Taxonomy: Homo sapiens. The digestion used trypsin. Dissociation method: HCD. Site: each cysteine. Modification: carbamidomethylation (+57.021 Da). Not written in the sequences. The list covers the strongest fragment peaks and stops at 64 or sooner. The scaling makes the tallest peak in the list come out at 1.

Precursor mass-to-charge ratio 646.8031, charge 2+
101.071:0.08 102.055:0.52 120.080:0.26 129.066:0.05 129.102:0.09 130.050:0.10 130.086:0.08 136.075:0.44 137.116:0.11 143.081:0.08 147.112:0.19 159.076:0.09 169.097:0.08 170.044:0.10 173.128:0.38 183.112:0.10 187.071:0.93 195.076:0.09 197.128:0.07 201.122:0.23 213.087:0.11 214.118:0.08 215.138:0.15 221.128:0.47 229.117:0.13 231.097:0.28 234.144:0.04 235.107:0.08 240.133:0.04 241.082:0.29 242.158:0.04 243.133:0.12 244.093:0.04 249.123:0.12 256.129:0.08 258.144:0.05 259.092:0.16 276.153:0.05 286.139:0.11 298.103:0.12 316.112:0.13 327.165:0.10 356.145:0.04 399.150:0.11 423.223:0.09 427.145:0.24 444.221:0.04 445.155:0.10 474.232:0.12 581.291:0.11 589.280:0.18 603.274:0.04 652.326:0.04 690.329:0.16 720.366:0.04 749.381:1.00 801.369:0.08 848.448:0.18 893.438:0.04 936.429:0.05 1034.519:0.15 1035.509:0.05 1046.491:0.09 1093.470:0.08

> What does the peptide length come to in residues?
Length: 12 residues.

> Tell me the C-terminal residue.
K, that is, lysine.

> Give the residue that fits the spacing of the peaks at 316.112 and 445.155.
Peak-to-peak difference 129.043; matches glutamate (E), residue mass 129.043.

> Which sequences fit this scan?
  EEGEVPASAFQ(deam)K: confident, 99%

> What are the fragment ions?
147.112 y1 | 276.153 y2 | 423.223 y3 | 581.291 y5 | 652.326 y6 | 749.381 y7 | 848.448 y8 | 1034.519 y10 | 259.092 b2 | 316.112 b3 | 445.155 b4 | 129.102 y1-H2O | 130.086 y1-NH3 | 258.144 y2-H2O | 241.082 b2-H2O | 298.103 b3-H2O | 427.145 b4-H2O | 102.055 a1 | 231.097 a2 | 159.076 internal-AS | 169.097 internal-PA | 187.071 internal-EG | 197.128 internal-VP | 201.122 internal-EV-CO | 229.117 internal-EV | 256.129 internal-PAS | 286.139 internal-GEV | 327.165 internal-PASA | 474.232 internal-PASAF | 603.274 internal-PASAFQ(deam) | 120.080 F immonium

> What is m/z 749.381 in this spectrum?
m/z 749.381 is assigned as y7, that is, the last 7 residues (PASAFQK), charge 1+.

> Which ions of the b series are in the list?
b2, b3 and b4.